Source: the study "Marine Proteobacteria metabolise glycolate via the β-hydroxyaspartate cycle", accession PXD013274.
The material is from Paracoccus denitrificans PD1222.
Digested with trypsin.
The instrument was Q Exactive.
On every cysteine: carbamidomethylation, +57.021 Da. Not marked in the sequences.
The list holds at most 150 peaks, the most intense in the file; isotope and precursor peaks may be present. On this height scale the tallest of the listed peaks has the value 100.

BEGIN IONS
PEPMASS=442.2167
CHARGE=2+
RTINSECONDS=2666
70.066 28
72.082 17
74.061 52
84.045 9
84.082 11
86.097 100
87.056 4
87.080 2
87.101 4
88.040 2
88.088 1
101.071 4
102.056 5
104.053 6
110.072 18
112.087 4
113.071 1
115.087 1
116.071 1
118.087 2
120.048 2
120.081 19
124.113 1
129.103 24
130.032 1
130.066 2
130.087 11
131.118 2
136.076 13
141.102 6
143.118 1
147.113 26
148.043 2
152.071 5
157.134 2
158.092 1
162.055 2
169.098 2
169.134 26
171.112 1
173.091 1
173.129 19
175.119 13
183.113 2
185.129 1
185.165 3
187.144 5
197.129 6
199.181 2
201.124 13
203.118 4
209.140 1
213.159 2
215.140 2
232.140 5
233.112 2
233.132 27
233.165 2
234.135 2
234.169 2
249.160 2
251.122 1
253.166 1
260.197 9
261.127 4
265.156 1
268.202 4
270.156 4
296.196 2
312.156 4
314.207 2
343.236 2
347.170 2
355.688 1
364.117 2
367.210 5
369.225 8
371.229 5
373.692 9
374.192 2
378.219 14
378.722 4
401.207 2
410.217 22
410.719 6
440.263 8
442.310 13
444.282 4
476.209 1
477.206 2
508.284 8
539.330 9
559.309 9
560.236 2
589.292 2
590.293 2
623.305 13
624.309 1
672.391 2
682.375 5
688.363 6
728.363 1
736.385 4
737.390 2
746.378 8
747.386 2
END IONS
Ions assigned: [(147.113, "y1 +K"), (260.197, "y2 +I"), (508.284, "y4 +TM[Oxidation]"), (623.305, "y5 +D"), (312.156, "y5(2+)"), (736.385, "y6 +L"), (261.127, "b2 +M[Oxidation]L"), (477.206, "b4 +DT"), (129.103, "y1-18"), (130.087, "y1-17"), (343.236, "y3-64"), (444.282, "y4-64"), (559.309, "y5-64"), (672.391, "y6-64"), (197.129, "b2-64"), (560.236, "b5-64"), (120.048, "a1"), (233.132, "a2"), (410.217, "precursor-64(2+)"), (364.117, "int(DTM[Oxidation])"), (74.061, "T immonium"), (84.082, "K-17 immonium"), (86.097, "L/I immonium"), (88.040, "D immonium"), (104.053, "M immonium"), (87.101, "L/I immonium isotope"), (234.135, "a2 isotope"), (410.719, "precursor-64(2+) isotope"), (624.309, "y5 isotope"), (737.390, "y6 isotope")]
Best match: M[Oxidation]LDTM[Oxidation]IK [0.80] or M[Oxidation]IDTM[Oxidation]IK [0.20]
Observed mass: 882.419 Da